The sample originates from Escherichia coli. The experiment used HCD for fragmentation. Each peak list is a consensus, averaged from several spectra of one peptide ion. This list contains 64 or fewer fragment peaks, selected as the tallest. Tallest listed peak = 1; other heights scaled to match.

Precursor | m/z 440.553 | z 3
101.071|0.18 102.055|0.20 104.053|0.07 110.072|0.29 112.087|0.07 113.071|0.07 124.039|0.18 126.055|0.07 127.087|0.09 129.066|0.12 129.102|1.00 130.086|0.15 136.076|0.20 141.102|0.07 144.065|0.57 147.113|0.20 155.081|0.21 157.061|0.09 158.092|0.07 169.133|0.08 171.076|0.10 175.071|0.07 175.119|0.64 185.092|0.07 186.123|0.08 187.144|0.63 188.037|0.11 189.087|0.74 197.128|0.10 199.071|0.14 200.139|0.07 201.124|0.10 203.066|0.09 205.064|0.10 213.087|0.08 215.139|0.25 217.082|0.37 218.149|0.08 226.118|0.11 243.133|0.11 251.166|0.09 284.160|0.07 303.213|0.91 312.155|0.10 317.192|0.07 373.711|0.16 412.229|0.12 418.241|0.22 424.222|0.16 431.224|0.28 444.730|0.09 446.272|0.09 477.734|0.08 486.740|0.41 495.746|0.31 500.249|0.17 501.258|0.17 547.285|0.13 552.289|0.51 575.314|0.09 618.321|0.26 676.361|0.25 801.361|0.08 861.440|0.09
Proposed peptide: DTLEDKAEN(+0.98)KR
Probability correct: 99%
Other contenders: none found
Modifications: deamidation on N9
Order not fixed by the main ion series: D1-T2
Matched peaks: 303.213 [y2] | 189.087 [a2] | 175.119 [y1] | 187.144 [int(TL-CO)] | 552.289 [y9^2] | 486.740 [y8-H2O^2] | 217.082 [b2] | 495.746 [y8^2] | 431.224 [y7^2] | 618.321 [y5] | 215.139 [int(TL)] | 418.241 [y3] | 102.055 [immonium E] | 373.711 [y6^2] | 199.071 [b2-H2O] | 547.285 [y4] | 243.133 [int(LE)] | 312.155 [b3-H2O] | 197.128 [int(TL-H2O)] | 861.440 [y7] | 200.139 [int(KA)] | 112.087 [immonium R-NH3] | 158.092 [y1-NH3]